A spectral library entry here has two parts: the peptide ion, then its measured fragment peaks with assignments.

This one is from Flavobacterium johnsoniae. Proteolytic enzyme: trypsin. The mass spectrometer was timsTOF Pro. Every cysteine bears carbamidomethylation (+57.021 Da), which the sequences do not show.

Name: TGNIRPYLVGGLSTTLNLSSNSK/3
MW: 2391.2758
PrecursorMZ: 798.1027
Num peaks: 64
274.12 72
376.18 87
421.25 96
435.22 236 y(4)
444.25 186
507.79 115 b(9)^2
508.29 105
522.25 400 y(5)
526.30 71
527.30 72 b(10)-18^2
536.30 115 b(10)^2
542.30 295 b(5)
550.81 71
555.81 108 b(11)-18^2
558.29 147
564.81 206 b(11)^2
578.80 71
596.30 77
597.32 115
621.36 163 b(12)^2
632.84 75 y(12)^2
633.36 78
635.33 179 y(6)
635.35 79
664.86 148 b(13)^2
697.38 85
697.88 160
700.35 90
706.38 125 b(14)-18^2
722.43 86
726.39 87
734.90 74
749.38 999 y(7)
756.92 109 b(15)-18^2
761.36 72
786.43 229
792.43 77 precursor-17^3
793.10 83
800.91 75
803.43 253
814.96 78
862.47 384 y(8)
863.45 80
864.47 225
866.49 109
915.50 305 b(8)
958.51 72
963.51 412 y(9)
1004.55 74
1014.57 492 b(9)
1015.53 75
1061.60 75
1064.57 127 y(10)
1071.59 253 b(10)
1072.56 87
1072.59 103 b(10)+i
1115.58 178
1128.61 594 b(11)
1129.65 97
1151.58 381 y(11)
1242.69 101
1265.67 127
1494.80 192
1593.83 230
Confidence: confident, 99%